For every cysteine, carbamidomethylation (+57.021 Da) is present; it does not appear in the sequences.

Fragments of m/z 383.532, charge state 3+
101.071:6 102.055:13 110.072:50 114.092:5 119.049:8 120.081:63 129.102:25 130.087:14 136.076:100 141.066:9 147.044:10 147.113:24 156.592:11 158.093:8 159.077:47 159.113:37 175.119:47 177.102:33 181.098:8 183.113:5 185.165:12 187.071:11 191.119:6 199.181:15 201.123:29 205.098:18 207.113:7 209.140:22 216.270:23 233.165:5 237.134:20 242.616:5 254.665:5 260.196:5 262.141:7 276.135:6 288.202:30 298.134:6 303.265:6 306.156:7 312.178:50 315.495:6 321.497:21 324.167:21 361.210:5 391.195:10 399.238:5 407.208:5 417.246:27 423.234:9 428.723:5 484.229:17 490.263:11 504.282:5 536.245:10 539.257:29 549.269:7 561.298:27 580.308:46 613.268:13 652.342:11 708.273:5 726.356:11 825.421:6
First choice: SVHVIEGDHR (prob. 0.99)
Mods: none | Elemental formula: C48H77N17O16 | Calculated monoisotopic mass: 1147.5734 Da | Share of listed intensity explained: 31% | Bonds covered: 7 of 9 | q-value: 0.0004 | Residues whose order the peaks leave open: S1-V2, G7-D8
Marked peaks:
ion	m/z
y1	175.119
y2	312.178
y2++	156.592
y4	484.229
y4++	242.616
y5	613.268
y6	726.356
y7	825.421
y8+++	321.497
b3	324.167
b4	423.234
y1-NH3	158.093
y3-H2O++	205.098
y5-H2O++	298.134
b3-H2O	306.156
a2	159.113
immonium E	102.055
immonium H	110.072

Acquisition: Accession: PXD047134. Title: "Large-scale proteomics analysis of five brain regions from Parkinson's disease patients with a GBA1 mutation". The sample was taken from Homo sapiens. Conditions of this sample: material: brain tissue; clinical group: idiopathic Parkinson's disease. Digestion protease: trypsin. Instrument: Q Exactive HF; fragmentation: HCD.